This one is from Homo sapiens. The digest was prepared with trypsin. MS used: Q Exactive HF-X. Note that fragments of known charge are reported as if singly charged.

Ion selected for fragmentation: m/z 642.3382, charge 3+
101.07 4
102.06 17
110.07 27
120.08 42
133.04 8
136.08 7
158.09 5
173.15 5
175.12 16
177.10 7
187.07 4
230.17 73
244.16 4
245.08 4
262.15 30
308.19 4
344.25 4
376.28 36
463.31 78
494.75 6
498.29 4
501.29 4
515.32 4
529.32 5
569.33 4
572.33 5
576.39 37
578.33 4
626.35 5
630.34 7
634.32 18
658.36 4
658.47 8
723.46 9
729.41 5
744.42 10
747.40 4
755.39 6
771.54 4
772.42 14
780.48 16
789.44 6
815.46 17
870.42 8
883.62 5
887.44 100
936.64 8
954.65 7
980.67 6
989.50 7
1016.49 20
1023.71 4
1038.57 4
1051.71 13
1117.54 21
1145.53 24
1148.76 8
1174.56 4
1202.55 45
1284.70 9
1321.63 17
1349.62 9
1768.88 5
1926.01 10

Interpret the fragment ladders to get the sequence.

For precursor m/z 642.3382 and charge 3+: neutral mass 1923.993 Da.

Reading from the C-terminal end, the y series starts at water plus a proton (19.018):
y1 376.28: +357.26 = K(+229.16)
y2 463.31: +87.03 = S
y3 576.39: +113.08 = L/I
y4 723.46: +147.07 = F
y5 780.48: +57.02 = G
y7 1038.57: +258.09 = a gap consistent with E + E
Taking the last y ion from MH+ leaves 886.43 = a gap, not read here

b ladder, read from the N-terminal end, beginning with a proton (1.007):
b2 515.32: +514.31 = possibly E + R, or V + W, after taking off the terminal +229.16 (order not shown)
b ion 772.42: +257.10 = possibly A + W, or C(+57.02) + P, or E + Q (order not shown)
b ion 887.44: +115.02 = D
b ion 1016.49: +129.05 = E
b ion 1145.53: +129.04 = E
b ion 1202.55: +57.02 = G
b ion 1349.62: +147.07 = F
Delta (MH+ - H2O - last b): 557.37 = a gap, not read here

Together the steps give (514.31 Da)(257.10 Da)DEEGFLSK[+229.1629], with each open stretch written as its mass. L = Leu or Ile.

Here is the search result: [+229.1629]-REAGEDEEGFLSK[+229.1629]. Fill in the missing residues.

- [+229.1629]-RE: calculated 514.307, observed 514.31
- AGE: calculated 257.101, observed 257.10
Peptide mass: 1923.994 Da (calculated).

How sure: confident
Ion assignments:
887.44,b6
463.31,y2
230.17,intact tag
1202.55,b9
120.08,immonium F
576.39,y3
376.28,y1
1145.53,b8
1117.54,a8
1016.49,b7
102.06,immonium E
1321.63,a10
780.48,y5
772.42,b5
744.42,a5
723.46,y4
1349.62,b10
870.42,b6-NH3
755.39,b5-NH3
626.35,b4-NH3
1174.56,a9
515.32,b2
187.07,GE internal
498.29,b2-NH3
569.33,b3-NH3
245.08,ED internal
1038.57,y7